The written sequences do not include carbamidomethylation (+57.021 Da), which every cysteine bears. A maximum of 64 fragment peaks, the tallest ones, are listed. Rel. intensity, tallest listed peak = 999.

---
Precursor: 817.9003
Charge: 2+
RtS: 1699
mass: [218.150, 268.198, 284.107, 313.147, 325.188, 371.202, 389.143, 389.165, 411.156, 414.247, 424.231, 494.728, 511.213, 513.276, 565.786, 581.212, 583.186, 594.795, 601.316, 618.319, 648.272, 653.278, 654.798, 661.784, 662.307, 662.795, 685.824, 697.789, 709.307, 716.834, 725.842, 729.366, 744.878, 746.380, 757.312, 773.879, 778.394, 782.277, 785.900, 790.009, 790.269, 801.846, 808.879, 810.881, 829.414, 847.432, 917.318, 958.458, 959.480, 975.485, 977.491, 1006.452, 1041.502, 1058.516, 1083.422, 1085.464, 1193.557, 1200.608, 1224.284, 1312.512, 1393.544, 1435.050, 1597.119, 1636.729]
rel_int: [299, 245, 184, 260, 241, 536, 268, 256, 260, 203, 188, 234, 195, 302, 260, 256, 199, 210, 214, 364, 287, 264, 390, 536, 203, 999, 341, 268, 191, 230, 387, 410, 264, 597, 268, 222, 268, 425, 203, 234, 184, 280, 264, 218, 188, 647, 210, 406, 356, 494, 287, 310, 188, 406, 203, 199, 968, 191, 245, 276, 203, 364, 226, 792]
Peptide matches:
1) AIWAAM(+15.99)QTQTANNAK - 99%
Chemical formula: C69H111N21O23S
Explained intensity: 32%
Cleavages seen: 9 of 14
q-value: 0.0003
Ions assigned:
* 218.150 = y2
* 618.319 = y6
* 746.380 = y7
* 847.432 = y8
* 975.485 = y9
* 1193.557 = y11
* 725.842 = y13++
* 371.202 = b3
* 513.276 = b5
* 829.414 = y8-H2O
* 958.458 = y9-NH3
* 1058.516 = y10-CH4SO
* 716.834 = y13-H2O++
* 773.879 = y14-NH3++
* 424.231 = b4-H2O
* 785.900 = prec-CH4SO++

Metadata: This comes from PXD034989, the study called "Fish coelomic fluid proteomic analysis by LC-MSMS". Proteolysis: trypsin. The spectra were recorded on timsTOF Pro.